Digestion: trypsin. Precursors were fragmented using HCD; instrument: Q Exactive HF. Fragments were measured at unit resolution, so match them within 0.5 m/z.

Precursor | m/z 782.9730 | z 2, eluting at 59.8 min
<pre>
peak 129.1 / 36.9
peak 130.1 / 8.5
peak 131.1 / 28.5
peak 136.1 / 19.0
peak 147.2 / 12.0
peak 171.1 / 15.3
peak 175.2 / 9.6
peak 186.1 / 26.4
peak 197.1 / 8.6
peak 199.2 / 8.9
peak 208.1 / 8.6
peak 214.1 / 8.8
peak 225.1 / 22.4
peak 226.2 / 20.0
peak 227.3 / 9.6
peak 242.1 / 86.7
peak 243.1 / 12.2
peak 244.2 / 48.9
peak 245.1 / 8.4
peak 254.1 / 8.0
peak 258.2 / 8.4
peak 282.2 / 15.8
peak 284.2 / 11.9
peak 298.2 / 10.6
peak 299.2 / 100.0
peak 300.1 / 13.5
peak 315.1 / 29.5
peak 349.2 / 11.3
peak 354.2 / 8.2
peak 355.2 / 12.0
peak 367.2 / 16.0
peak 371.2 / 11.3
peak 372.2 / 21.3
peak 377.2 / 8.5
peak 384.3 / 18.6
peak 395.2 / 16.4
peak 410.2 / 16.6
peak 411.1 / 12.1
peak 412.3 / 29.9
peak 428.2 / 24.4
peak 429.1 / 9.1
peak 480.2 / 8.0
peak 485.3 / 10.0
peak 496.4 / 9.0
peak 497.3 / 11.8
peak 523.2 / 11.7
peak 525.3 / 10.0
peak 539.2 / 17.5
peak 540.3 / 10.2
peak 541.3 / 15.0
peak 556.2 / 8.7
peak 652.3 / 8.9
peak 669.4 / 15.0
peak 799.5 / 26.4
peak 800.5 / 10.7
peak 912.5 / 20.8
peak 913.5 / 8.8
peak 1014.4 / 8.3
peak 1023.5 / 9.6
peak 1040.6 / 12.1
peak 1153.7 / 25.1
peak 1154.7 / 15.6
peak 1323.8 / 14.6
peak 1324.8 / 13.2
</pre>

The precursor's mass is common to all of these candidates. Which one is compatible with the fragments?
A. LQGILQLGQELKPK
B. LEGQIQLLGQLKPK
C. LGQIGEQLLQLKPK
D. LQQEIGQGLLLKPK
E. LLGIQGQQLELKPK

Option A. The b and y ions that match come to 13 for A, 9 for B, 8 for C, 7 for D and 9 for E.

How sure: 99%
Identified fragments:
  129.1 y1-18
  147.2 y1
  214.1 a2
  225.1 b2-17
  242.1 b2
  244.2 y2
  282.2 b3-17
  299.2 b3
  354.2 y3-18
  355.2 y3-17
  372.2 y3
  384.3 a4
  395.2 b4-17
  412.3 b4
  485.3 y4
  497.3 a5
  525.3 b5
  799.5 y7
  800.5 y7 M+1
  912.5 y8
  913.5 y8 M+1
  1040.6 y9
  1153.7 y10
  1154.7 y10 M+1
  1323.8 y12
  1324.8 y12 M+1